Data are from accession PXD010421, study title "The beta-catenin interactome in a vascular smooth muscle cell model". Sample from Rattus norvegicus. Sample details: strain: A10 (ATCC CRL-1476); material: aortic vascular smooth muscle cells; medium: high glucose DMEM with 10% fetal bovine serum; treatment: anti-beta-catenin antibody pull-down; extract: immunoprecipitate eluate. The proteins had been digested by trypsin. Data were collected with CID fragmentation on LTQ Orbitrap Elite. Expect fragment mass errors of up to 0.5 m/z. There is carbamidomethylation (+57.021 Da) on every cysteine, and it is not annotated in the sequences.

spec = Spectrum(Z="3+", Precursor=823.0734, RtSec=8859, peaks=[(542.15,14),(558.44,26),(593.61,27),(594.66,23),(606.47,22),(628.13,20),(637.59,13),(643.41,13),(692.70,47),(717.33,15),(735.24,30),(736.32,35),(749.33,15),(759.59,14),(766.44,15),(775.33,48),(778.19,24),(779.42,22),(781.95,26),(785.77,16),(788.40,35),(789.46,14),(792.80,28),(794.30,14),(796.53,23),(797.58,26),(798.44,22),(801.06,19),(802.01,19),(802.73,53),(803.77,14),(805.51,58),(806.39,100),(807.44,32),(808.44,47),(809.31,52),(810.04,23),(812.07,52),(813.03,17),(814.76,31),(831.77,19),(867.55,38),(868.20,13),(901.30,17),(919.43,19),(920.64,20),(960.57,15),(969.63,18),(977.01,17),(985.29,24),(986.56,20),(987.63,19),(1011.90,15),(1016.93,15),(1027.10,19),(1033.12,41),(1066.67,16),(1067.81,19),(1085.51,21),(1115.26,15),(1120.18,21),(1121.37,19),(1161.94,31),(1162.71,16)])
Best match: unassigned
Observed mass: 2466.198 Da